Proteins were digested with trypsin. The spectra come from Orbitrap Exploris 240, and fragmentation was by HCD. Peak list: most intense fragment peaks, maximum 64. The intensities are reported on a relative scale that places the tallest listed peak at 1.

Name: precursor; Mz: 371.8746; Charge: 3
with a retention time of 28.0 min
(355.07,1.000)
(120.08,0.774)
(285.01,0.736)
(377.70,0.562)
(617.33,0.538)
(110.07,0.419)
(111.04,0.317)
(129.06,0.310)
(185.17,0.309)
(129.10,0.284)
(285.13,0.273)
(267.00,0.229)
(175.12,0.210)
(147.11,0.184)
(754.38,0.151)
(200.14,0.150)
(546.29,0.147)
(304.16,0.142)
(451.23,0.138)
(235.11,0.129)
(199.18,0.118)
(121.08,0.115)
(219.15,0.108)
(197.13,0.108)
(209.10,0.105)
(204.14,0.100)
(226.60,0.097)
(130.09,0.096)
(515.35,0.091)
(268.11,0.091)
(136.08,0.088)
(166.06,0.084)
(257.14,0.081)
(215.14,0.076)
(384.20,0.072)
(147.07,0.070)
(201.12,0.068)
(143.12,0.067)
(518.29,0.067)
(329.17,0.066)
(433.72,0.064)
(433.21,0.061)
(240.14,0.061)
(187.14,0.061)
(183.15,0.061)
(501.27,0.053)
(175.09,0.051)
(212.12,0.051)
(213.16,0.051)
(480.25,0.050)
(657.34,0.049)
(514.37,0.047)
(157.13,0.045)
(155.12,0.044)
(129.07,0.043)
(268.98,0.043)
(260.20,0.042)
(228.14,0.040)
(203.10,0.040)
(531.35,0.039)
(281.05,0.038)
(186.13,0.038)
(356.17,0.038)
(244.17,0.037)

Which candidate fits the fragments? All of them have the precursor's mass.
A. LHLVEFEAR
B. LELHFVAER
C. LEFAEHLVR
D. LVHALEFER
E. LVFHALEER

Option E: LVFHALEER.

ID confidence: 0.99
Assigned peaks: 175.12 (y1), 304.16 (y2), 433.21 (y3), 546.29 (y4), 617.33 (y5), 754.38 (y6), 377.70 (y6^2), 451.23 (y7^2), 213.16 (b2), 185.17 (a2), 384.20 (VFH internal), 110.07 (imm H), 120.08 (imm F)